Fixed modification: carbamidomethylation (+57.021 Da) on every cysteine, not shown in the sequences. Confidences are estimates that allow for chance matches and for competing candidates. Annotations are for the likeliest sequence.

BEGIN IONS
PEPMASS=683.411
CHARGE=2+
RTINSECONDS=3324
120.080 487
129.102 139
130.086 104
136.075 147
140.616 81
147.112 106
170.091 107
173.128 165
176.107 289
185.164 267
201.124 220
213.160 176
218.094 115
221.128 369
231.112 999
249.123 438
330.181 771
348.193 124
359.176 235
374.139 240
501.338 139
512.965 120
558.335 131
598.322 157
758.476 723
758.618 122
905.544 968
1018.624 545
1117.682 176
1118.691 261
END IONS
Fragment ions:
* 147.112 = y1 +K
* 501.338 = y4 +QLL
* 758.476 = y7 +GTV
* 905.544 = y8 +F
* 1018.624 = y9 +L
* 1117.682 = y10 +V
* 249.123 = b2 +FT
* 348.193 = b3 +V
* 129.102 = y1-H2O
* 130.086 = y1-NH3
* 231.112 = b2-H2O
* 330.181 = b3-H2O
* 221.128 = a2
* 173.128 = internal TV-CO
* 185.164 = internal VL-CO
* 201.124 = internal TV
* 213.160 = internal VL
* 120.080 = imm F
Hits:
  FTVLFGTVQLLK | confident, 99%
Formula: C67H108N14O16
Monoisotopic mass: 1364.8068 Da
Intensity explained: 78%
Cleavages seen: 6 of 11
Source protein: DNA repair/transcription protein MET18/MMS19 (MET18, P40469)
Location: 736-747
Order taken from the database: F1-T2, G6-V8, Q9-L11

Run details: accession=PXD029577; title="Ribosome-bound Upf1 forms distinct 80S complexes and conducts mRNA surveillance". The sample is from Saccharomyces cerevisiae. The study asks when and how the nonsense-mediated mRNA decay factors Upf1, Upf2 and Upf3 associate with ribosomes in yeast. FLAG-tagged wild-type and mutant Upf proteins were immunopurified with their bound ribosomes, and the input and immunopurified ribosome fractions were analysed by mass spectrometry. Biological triplicates of each strain were measured in technical triplicate. Conditions of this sample: method: Orbitrap Fusion Lumos, C-terminal FLAG tag dataset. enzyme=trypsin.